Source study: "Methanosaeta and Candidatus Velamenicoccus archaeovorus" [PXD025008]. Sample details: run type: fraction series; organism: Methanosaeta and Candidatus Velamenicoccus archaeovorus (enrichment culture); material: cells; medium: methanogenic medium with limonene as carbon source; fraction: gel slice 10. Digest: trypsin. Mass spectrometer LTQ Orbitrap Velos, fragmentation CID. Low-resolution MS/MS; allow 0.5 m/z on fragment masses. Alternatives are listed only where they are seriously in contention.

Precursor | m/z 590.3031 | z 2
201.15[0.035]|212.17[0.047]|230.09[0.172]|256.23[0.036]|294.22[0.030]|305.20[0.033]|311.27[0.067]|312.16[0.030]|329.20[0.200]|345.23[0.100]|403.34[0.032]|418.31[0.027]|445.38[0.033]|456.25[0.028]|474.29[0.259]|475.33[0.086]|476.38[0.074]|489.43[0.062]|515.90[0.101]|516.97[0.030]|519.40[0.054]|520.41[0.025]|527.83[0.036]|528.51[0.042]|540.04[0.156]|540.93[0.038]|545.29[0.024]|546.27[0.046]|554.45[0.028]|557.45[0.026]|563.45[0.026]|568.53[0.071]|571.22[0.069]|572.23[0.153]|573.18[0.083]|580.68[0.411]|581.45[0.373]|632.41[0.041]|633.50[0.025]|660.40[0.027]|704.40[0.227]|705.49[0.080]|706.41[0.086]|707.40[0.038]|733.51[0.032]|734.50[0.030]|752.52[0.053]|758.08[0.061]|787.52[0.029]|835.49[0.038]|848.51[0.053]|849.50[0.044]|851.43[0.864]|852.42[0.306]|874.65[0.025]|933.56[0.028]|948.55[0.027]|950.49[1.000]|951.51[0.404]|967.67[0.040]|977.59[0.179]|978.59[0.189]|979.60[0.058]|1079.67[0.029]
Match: TKVFDDELGR, 0.99
Modified residues: none
Formula: C51H82N14O18
Precursor error: -1.3 ppm
Stretches of unproven order: G9-R10
Labelled peaks:
212.17: b2-18
230.09: b2
311.27: b3-18
329.20: b3
345.23: y3
456.25: y4-18
474.29: y4
475.33: y4+i
540.04: y9(2+)
571.22: y5-18
572.23: y5-17
704.40: y6
705.49: y6+i
706.41: b6
707.40: b6+i
835.49: b7
851.43: y7
852.42: y7+i
933.56: y8-17
948.55: b8
950.49: y8
951.51: y8+i
977.59: a9